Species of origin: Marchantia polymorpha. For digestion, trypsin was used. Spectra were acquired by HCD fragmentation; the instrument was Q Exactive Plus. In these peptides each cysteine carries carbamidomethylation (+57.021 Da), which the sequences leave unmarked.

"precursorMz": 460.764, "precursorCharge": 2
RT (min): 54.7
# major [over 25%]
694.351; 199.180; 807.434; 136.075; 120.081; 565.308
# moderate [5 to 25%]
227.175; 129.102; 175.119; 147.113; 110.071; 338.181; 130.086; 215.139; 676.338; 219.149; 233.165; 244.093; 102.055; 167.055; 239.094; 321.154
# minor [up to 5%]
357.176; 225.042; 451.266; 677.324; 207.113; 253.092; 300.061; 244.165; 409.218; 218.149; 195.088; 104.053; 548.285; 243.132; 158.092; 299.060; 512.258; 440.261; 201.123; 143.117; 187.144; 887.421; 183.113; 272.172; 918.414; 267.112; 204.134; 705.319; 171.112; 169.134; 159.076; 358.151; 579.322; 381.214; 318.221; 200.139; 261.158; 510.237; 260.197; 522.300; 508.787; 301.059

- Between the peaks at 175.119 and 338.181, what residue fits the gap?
  A gap of 163.062 fits tyrosine (Y), residue mass 163.063.

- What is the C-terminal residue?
  Arginine [R].

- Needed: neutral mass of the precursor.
  919.513 Da, obtained as 2 × (m/z − 1.00728).

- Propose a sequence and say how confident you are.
  ILENIYR
Conf.: 99%

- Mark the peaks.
  694.35: y5 | 199.18: a2 | 807.43: y6 | 136.08: imm(Y) | 565.31: y4 | 227.18: b2 | 175.12: y1 | 338.18: y2 | 215.14: internal LE-CO | 676.34: y5-H2O | 244.09: internal EN | 102.06: imm(E) | 321.15: y2-NH3 | 357.18: internal LEN | 451.27: y3 | 677.32: y5-NH3 | 548.29: y4-NH3 | 243.13: internal LE | 158.09: y1-NH3

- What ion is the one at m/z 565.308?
  m/z 565.308 is assigned as y4, that is, the last 4 residues (NIYR), charge 1+.

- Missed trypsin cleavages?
  No, none.

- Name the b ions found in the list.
  b2.

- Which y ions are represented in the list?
  y1, y2, y3, y4, y5 and y6.